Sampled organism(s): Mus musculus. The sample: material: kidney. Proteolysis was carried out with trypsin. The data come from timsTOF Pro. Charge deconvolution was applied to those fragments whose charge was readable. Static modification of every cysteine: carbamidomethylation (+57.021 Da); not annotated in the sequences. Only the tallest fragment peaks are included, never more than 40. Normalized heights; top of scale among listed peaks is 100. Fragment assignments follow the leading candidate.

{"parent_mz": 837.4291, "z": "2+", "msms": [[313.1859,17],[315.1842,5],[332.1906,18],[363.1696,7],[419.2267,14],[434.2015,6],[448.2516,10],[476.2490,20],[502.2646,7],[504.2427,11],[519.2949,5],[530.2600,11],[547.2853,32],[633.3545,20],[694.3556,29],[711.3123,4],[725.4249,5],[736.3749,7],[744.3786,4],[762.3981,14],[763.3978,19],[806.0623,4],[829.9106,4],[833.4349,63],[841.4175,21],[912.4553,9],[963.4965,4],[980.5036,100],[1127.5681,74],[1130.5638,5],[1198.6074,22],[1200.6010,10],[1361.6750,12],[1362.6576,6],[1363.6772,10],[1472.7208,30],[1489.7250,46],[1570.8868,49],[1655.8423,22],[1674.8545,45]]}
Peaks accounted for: 313.1859 [b(3)+]; 332.1906 [y(3)+]; 419.2267 [y(4)+]; 448.2516 [a(4)+]; 476.2490 [b(4)+]; 519.2949 [a(5)+]; 530.2600 [b(5)-NH3+]; 547.2853 [b(5)+]; 633.3545 [y(5)+]; 694.3556 [b(6)+]; 744.3786 [y(6)-H2O+]; 762.3981 [y(6)+]; 833.4349 [y(7)+]; 841.4175 [b(7)+]; 912.4553 [b(8)+]; 980.5036 [y(8)+]; 1127.5681 [y(9)+]; 1198.6074 [y(10)+]; 1361.6750 [y(11)+]; 1489.7250 [y(12)+]
Proposed peptide: ALQYAFFAEK(hib)SANK (90%)
Mass error: -1.4 ppm
Cleavages seen: 10 of 13
Protein match: Peroxisomal bifunctional enzyme (Ehhadh, Q9DBM2)
Organism: Mus musculus
Precursor neutral mass: 1672.844 Da